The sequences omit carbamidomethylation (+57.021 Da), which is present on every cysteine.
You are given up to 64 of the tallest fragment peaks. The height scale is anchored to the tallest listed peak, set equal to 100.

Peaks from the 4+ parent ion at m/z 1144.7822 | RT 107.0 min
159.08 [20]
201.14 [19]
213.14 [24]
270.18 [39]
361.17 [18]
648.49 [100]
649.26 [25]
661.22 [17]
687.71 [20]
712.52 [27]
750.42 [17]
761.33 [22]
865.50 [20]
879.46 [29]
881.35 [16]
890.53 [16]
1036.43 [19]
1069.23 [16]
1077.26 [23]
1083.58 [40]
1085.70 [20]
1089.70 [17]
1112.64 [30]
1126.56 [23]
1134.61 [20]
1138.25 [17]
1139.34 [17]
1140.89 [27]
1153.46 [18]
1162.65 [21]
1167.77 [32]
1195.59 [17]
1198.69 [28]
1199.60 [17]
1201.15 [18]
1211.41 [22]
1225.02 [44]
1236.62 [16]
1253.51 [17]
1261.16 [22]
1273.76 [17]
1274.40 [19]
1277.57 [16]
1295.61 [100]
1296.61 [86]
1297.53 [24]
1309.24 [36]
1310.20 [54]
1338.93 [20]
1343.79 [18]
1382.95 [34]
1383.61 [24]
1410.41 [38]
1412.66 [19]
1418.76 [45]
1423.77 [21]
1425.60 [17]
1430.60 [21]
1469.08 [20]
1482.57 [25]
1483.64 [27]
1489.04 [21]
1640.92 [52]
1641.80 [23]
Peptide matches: no confident match
Precursor neutral mass: 4575.100 Da

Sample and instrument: This sample is of Homo sapiens origin. Sample conditions: material: skeletal muscle biopsy; clinical group: healthy (no neuromuscular disorder); extract: whole tissue protein lysate, tryptic digest. Peptides were generated by digestion with trypsin. Precursors were fragmented using HCD; instrument: Orbitrap Fusion Lumos. Expect fragment mass errors of up to 0.5 m/z.